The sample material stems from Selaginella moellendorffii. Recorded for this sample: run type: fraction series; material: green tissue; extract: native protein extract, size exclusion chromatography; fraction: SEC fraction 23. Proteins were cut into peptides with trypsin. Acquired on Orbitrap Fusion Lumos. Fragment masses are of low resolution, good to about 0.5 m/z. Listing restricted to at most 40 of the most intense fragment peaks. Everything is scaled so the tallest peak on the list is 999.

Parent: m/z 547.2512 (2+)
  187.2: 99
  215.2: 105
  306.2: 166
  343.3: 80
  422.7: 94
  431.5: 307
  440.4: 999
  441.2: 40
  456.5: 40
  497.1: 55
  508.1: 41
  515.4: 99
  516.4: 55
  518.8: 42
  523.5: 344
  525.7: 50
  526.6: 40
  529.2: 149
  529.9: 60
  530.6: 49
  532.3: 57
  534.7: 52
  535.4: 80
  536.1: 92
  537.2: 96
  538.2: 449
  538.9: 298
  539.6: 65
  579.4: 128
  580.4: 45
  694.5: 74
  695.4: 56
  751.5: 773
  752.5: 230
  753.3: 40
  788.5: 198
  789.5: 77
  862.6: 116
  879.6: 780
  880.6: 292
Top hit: TLQGDGTDMR (almost certain, 99%)
Modified residues: none
Chemical formula: C42H72N14O18S
Calculated mass: 1092.4870 Da
Precursor error: +0.8 ppm
Matched intensity: 73%
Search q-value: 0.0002
Observed mass: 1092.488 Da
Labelled peaks:
  187.2: 99 [a_2]
  215.2: 105 [b_2]
  306.2: 166 [y_2]
  343.3: 80 [b_3]
  422.7: 94 [unknown]
  431.5: 307 [y_8-H2O 2+]
  440.4: 999 [y_8 2+]
  441.2: 40 [unknown]
  456.5: 40 [unknown]
  497.1: 55 [unknown]
  508.1: 41 [unknown]
  515.4: 99 [b_5]
  516.4: 55 [unknown]
  518.8: 42 [unknown]
  523.5: 344 [unknown]
  525.7: 50 [unknown]
  526.6: 40 [unknown]
  529.2: 149 [unknown]
  529.9: 60 [unknown]
  530.6: 49 [unknown]
  532.3: 57 [unknown]
  534.7: 52 [unknown]
  535.4: 80 [unknown]
  536.1: 92 [unknown]
  537.2: 96 [unknown]
  538.2: 449 [p-H2O 2+]
  538.9: 298 [unknown]
  539.6: 65 [unknown]
  579.4: 128 [y_5]
  580.4: 45 [y_5 13C]
  694.5: 74 [y_6]
  695.4: 56 [unknown]
  751.5: 773 [y_7]
  752.5: 230 [y_7 13C]
  753.3: 40 [unknown]
  788.5: 198 [b_8]
  789.5: 77 [b_8 13C]
  862.6: 116 [y_8-NH3]
  879.6: 780 [y_8]
  880.6: 292 [y_8 13C]